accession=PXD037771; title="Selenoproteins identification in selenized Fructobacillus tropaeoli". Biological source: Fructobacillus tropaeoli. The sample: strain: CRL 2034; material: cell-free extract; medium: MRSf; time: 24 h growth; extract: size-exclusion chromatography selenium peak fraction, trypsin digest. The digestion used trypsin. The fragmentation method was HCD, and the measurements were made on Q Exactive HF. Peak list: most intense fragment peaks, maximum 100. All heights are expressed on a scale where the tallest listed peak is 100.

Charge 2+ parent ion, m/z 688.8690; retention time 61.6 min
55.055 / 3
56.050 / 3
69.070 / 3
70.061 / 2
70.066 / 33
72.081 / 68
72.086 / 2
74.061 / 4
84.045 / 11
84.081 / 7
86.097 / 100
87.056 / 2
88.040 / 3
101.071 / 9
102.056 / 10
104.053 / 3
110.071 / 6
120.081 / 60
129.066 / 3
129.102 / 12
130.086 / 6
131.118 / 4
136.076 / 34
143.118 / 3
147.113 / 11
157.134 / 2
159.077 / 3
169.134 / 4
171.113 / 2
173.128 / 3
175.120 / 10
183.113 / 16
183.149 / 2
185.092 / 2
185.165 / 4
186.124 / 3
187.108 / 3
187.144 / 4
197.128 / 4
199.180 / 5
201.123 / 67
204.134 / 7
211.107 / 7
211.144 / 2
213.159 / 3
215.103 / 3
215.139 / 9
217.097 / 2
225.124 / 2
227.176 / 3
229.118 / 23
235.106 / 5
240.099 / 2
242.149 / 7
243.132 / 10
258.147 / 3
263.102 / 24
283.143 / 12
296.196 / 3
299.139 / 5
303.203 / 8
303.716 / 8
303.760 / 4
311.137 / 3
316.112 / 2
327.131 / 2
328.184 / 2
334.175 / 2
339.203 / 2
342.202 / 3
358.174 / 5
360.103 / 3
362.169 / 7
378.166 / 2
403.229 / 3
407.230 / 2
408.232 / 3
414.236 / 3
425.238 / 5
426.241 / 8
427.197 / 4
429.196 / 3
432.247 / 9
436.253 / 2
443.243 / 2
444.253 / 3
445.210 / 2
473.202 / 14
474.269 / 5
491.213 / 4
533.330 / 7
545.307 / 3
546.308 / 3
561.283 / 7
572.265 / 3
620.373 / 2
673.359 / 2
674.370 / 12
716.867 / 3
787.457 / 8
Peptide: EVFDVILEEGVK, 0.95
Modified residues: none; Formula: C63H101N13O21; Calculated monoisotopic mass: 1375.7235 Da; Backbone bonds with an ion: 8 of 11; Neutral mass: 1375.723 Da
Interpreted peaks: 72.081 is imm. V, 84.045 is imm. E-H2O, 84.081 is imm. K-NH3, 86.097 is imm. L/I, 88.040 is imm. D, 102.056 is a1, 120.081 is imm. F, 129.102 is y1-H2O, 130.086 is y1-NH3, 147.113 is y1, 185.165 is int. VI-CO, 187.108 is int. DV-CO, 199.180 is int. IL-CO, 201.123 is a2, 211.107 is b2-H2O, 213.159 is int. VI, 215.103 is int. DV, 215.139 is int. LE-CO, 225.124 is int. LE-H2O, 227.176 is int. IL, 229.118 is b2, 235.106 is int. FD-CO, 243.132 is int. LE, 263.102 is int. FD, 303.203 is y3, 316.112 is int. EEG, 328.184 is int. DVI, 358.174 is b3-H2O, 362.169 is int. VFD, 414.236 is y4-H2O, 429.196 is int. LEEG, 432.247 is y4, 473.202 is b4-H2O, 491.213 is b4, 561.283 is y5, 572.265 is b5-H2O, 674.370 is y6, 787.457 is y7